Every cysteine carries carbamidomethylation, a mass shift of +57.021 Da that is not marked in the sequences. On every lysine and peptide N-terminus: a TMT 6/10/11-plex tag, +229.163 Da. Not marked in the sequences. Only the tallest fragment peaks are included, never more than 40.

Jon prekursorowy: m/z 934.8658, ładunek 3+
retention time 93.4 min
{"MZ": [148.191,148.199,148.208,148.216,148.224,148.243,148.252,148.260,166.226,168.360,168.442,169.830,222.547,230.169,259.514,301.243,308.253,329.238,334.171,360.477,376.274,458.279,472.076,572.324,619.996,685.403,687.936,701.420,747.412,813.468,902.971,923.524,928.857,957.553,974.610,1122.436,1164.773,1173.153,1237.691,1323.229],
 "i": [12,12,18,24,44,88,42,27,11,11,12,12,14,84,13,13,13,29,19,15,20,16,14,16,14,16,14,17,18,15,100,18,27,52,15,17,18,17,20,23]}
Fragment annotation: 230.169 cleaved tag, 301.243 a1, 329.238 b1, 376.274 y1, 458.279 b2, 572.324 b3, 685.403 b4, 701.420 y8²⁺, 747.412 y4, 813.468 b5, 923.524 b13²⁺, 928.857 prec-H2O³⁺, 957.553 y6, 1173.153 y17²⁺, 1237.691 y18²⁺
What it could be:
- VENIQTLSSAESKPIQENK | 0.99
Elemental formula: C113[13C]12H211N28[15N]3O40 | Calculated monoisotopic mass: 2801.5743 Da | Intensity explained: 38% | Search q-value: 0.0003 | From protein: Rap-GAP domain-containing protein (RALGAPA2, A0ABI7VXV9) | Taxon: Felis catus

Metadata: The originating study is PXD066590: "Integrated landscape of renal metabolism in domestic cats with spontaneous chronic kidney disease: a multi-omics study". The sample analysed here came from Felis catus. The sample: material: kidney cortex. Cleaved with trypsin. Instrument | Orbitrap Fusion Lumos.